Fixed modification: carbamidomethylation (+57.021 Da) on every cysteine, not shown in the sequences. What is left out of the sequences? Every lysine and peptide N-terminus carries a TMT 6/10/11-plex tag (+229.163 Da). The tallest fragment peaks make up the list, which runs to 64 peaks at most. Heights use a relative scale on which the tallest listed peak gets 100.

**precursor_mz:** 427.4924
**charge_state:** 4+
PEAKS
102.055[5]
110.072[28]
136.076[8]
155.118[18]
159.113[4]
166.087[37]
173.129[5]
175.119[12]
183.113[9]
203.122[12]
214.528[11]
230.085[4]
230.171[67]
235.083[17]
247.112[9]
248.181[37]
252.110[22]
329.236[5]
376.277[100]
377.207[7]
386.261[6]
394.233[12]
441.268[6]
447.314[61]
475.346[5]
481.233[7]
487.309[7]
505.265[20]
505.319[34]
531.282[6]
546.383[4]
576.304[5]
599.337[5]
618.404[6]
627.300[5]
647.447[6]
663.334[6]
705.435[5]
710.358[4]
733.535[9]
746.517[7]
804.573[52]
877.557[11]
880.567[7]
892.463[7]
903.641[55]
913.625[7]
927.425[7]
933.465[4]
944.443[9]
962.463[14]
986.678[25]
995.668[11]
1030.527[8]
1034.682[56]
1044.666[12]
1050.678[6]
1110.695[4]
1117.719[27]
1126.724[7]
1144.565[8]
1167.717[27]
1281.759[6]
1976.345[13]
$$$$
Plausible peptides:
  NHYTESISVAK, probability 90%
Mods: only the fixed ones
Chemical formula: C70[13C]8H125N17[15N]2O23
Error: +0.0 ppm
Explained intensity: 29%
Cleavages seen: 4 of 10
Taxon: Homo sapiens
Fragment ions:
ion	m/z
y1	376.277
y2	447.314
y3	546.383
b6++	481.233
b3-NH3	627.300
b6-NH3	944.443
b8-NH3	1144.565
imm(E)	102.055
imm(H)	110.072
imm(Y)	136.076
tag ion	230.171

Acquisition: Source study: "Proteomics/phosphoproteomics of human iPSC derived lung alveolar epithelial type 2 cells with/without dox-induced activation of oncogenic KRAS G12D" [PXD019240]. The sample was taken from Homo sapiens. Recorded for this sample: strain: iPSC line with NKX2-1 GFP and SFTPC tdTomato reporters; material: iPSC-derived alveolar epithelial type 2 cells; genotype: doxycycline-inducible KRAS G12D in AAVS1; extract: whole proteome; tmt mix: doxycycline vs vehicle. Digestion enzyme: trypsin. The instrument was Q Exactive HF-X. Fragment peaks have been charge-reduced to 1+ wherever their charge could be determined.